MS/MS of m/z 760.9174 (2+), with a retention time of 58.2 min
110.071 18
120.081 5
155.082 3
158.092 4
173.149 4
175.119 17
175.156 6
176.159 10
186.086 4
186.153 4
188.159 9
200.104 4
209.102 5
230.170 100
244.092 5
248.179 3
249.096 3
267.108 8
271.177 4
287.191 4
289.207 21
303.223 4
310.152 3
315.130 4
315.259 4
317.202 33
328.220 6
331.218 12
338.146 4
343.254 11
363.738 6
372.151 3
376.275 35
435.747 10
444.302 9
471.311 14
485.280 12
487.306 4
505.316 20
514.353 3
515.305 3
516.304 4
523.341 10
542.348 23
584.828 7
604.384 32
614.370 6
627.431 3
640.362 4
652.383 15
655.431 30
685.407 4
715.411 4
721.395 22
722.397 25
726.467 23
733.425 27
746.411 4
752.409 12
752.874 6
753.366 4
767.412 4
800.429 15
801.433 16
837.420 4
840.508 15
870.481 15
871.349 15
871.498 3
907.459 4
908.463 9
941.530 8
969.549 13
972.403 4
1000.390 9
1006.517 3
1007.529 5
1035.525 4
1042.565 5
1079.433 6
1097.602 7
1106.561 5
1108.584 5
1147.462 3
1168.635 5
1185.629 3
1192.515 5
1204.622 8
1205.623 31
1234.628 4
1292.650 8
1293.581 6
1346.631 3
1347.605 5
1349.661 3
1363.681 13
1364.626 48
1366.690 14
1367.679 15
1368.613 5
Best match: (tmt)-SPTVADFSAQIR (99%)
Modified residues: a TMT 6/10/11-plex tag on the N-terminus
Formula: C64[13C]4H110N17[15N]O21
Theoretical neutral mass: 1519.8197 Da
Explained intensity: 25%
Bonds covered: 7 of 11
From protein: Cullin-associated NEDD8-dissociated protein 2 (Cand2, Q6ZQ73)
Protein positions: 1196-1207
Taxon: Mus musculus
What each peak is: {"175.119": "y1", "487.306": "y4", "721.395": "y6", "907.459": "y8", "1006.517": "y9", "1204.622": "y11", "317.202": "b1", "515.305": "b3", "614.370": "b4", "685.407": "b5", "800.429": "b6", "158.092": "y1-NH3", "271.177": "y2-NH3", "289.207": "a1", "752.409": "prec-NH3(2+)", "120.081": "immonium F", "230.170": "tag ion"}
Likely interfering peptide: (tmt)-LQALANEQAATAHEVEK(tmt), 3+, precursor 761.09. Ions: y1 376.275, b2 471.311, y2 505.316, b3 542.348, y3 604.384, b4 655.431, b5 726.467, y4 733.425, b6 840.508, y5 870.481, b7 969.549, y7 1042.565

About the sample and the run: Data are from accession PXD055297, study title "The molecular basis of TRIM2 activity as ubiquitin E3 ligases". Species listed for the study: Homo sapiens and Mus musculus. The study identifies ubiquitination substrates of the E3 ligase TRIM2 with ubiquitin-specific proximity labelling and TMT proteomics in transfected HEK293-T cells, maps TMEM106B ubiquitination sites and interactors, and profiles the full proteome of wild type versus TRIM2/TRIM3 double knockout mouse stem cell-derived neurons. Conditions of this sample: method: TMT isobaric labelling, high pH reversed-phase fractionation, nanoLC-MS/MS DDA; fraction: fraction 11. The peptides result from digestion with trypsin. Fragmentation: HCD.